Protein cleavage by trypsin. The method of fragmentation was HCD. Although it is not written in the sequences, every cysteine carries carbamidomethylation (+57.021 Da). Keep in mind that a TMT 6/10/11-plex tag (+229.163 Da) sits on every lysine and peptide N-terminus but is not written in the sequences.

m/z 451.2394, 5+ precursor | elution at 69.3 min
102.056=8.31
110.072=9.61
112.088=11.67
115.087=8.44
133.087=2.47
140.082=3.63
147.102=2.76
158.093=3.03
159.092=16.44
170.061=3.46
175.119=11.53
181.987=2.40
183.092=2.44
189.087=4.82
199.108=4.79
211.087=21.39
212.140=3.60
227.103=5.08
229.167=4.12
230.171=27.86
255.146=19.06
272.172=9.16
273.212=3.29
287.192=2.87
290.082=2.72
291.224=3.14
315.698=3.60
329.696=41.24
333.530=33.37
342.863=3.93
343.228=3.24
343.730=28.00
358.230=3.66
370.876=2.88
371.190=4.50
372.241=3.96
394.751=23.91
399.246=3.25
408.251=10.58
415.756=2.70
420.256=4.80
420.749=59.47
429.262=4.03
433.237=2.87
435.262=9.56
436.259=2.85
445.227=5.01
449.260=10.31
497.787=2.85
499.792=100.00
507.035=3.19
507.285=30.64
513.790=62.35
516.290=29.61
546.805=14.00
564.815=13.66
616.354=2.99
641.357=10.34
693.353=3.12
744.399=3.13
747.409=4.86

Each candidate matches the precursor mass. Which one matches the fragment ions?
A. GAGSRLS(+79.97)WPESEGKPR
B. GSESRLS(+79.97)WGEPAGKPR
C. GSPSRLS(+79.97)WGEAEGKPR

A, i.e. GAGSRLS(+79.97)WPESEGKPR.

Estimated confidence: near certain, 98%
Interpreted peaks: imm E (102.056) | imm R-NH3 (112.088) | y1-NH3+ (158.093) | imm W (159.092) | y1+ (175.119) | internal-PE-CO (199.108) | internal-PE (227.103) | whole tag (230.171) | y2-NH3+ (255.146) | y2+ (272.172) | b1+ (287.192) | b5++ (329.696) | y4++ (343.730) | b2+ (358.230) | y5-H2O++ (399.246) | y5++ (408.251) | b7-H3PO4++ (420.749) | y7-H2O++ (507.285) | b8-H3PO4++ (513.790) | y7++ (516.290) | y8++ (564.815) | b5-NH3+ (641.357) | b15+++ (693.353)